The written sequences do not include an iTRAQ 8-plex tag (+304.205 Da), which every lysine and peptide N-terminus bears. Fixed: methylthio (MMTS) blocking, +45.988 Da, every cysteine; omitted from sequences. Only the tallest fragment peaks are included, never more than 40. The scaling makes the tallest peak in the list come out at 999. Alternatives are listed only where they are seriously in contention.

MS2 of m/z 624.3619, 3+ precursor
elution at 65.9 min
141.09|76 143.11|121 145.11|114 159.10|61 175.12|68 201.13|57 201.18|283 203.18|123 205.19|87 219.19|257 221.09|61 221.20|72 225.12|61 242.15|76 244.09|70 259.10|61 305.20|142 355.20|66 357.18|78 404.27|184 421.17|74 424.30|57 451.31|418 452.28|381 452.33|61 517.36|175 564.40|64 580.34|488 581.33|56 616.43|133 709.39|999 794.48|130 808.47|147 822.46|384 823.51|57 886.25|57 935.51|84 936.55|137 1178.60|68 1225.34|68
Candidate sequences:
1) FQELLQDLEK (confidence 0.98)
Chemical formula: C71[13C]14H139N19[15N]2O25
Monoisotopic mass: 1870.0661 Da
Explained intensity: 49%
Bonds covered: 6 of 9
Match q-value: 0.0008
Protein match: Large ribosomal subunit protein mL64 (GADD45GIP1, Q8TAE8)
Position in protein: 175-184
Protein's organism: Homo sapiens
Measured neutral mass: 1870.064 Da
Order not fixed by the main ion series: L5-Q6, D7-E9
Marked peaks: 709.39 [b3]; 580.34 [b2]; 451.31 [y1]; 822.46 [b4]; 452.28 [b1]; 808.47 [y4]; 357.18 [int. LQD]; 242.15 [int. LQ]; 244.09 [int. QD]

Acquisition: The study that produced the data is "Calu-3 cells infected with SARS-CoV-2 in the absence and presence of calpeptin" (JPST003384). Biological source: Homo sapiens. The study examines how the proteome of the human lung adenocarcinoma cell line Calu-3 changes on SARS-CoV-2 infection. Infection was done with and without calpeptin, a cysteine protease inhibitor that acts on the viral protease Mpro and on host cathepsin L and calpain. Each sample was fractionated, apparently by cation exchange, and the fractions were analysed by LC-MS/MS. The sample: strain: Calu-3; material: cells. The enzyme used for digestion was trypsin. The spectra were recorded on TripleTOF 5600.